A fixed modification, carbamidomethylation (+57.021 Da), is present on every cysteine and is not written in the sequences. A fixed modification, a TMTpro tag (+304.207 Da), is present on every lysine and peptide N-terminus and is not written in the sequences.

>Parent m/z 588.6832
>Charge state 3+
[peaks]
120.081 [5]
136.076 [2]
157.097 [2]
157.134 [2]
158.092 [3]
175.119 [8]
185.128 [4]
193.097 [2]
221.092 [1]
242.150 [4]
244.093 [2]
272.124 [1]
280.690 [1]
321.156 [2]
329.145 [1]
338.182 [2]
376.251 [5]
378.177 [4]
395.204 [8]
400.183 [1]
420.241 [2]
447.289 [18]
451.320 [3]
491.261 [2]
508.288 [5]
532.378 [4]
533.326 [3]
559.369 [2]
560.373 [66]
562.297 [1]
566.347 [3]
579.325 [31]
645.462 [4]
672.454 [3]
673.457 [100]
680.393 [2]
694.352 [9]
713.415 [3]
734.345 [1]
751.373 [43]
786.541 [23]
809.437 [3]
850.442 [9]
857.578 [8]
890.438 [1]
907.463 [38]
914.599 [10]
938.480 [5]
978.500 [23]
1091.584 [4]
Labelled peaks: 175.119 y1, 338.182 y2, 395.204 y3, 508.288 y4, 579.325 y5, 694.352 y6, 751.373 y7, 850.442 y8, 907.463 y9, 978.500 y10, 1091.584 y11, 376.251 b1, 447.289 b2, 560.373 b3, 673.457 b4, 786.541 b5, 857.578 b6, 914.599 b7, 158.092 y1-NH3, 321.156 y2-NH3, 378.177 y3-NH3, 491.261 y4-NH3, 562.297 y5-NH3, 734.345 y7-NH3, 890.438 y9-NH3, 532.378 a3, 645.462 a4, 157.097 internal GV, 157.134 internal AL-CO, 185.128 internal AL, 193.097 internal GY-CO, 221.092 internal GY, 242.150 internal LAG, 244.093 internal GDA, 272.124 internal VGD, 329.145 internal GVGD, 136.076 immonium Y
Putative IDs:
* AALLLAGVGDALGYR, probability 99%
Elemental formula: C74[13C]7H135N19[15N]2O22
Precursor error: +0.7 ppm
Share of listed intensity explained: 93%
Backbone bonds with an ion: 14 of 14
Taxon: Python bivittatus
Observed mass: 1763.028 Da

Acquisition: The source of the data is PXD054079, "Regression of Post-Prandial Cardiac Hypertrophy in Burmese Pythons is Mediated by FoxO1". The biological material was derived from Python bivittatus. Conditions of this sample: material: heart ventricle tissue; mixed: pooled feeding timepoints (TMT multiplex). Proteins were subjected to digestion with trypsin. What were the spectra measured on? Q Exactive HF-X. Fragment peaks have been charge-reduced to 1+ wherever their charge could be determined.